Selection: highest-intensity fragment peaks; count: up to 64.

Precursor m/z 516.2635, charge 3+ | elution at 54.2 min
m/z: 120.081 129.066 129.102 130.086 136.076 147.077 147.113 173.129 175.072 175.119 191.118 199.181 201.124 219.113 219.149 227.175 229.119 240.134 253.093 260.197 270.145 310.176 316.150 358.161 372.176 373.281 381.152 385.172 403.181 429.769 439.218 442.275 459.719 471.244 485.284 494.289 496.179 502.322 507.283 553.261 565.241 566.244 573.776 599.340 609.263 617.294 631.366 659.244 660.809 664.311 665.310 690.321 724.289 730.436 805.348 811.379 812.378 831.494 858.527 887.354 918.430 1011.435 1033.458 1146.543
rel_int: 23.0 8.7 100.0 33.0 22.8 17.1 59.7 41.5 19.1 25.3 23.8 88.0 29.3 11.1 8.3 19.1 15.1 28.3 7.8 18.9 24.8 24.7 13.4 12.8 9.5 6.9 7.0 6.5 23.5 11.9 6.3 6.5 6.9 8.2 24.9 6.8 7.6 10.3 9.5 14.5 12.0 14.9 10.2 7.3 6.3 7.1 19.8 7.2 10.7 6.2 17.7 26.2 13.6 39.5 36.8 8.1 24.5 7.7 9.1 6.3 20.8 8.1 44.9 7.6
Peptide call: LLSSLDIDHNQ[Deamidated]YK, 0.85; else LLSSLDIDHN[Deamidated]QYK, 0.10
Modifications: deamidation on Q11 | Chemical formula: C68H107N17O24 | Monoisotopic mass: 1545.7675 Da | Mass error: +0.8 ppm | Intensity explained: 50% | Order not shown by the fragments: none
Peak assignments, taking the likeliest candidate:
| m/z | ion |
|---|---|
| 129.10 | y1-H2O |
| 199.18 | a2 |
| 147.11 | y1 |
| 1033.46 | y8 |
| 805.35 | y6 |
| 130.09 | y1-NH3 |
| 690.32 | y5 |
| 310.18 | y2 |
| 403.18 | y6++ |
| 136.08 | immonium Y |
| 918.43 | y7 |
| 227.18 | b2 |
| 147.08 | y2-NH3++ |
| 553.26 | y4 |
| 316.15 | internal SLD |
| 660.81 | y11++ |
| 573.78 | y9++ |
| 496.18 | internal DHNQ[Deamidated] |
| 1146.54 | y9 |
| 617.29 | y10++ |
| 381.15 | internal HNQ[Deamidated] |
| 459.72 | y7++ |
| 439.22 | y3 |

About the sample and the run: This sample is of Homo sapiens origin. Digestion protease: trypsin. Fragmented using HCD.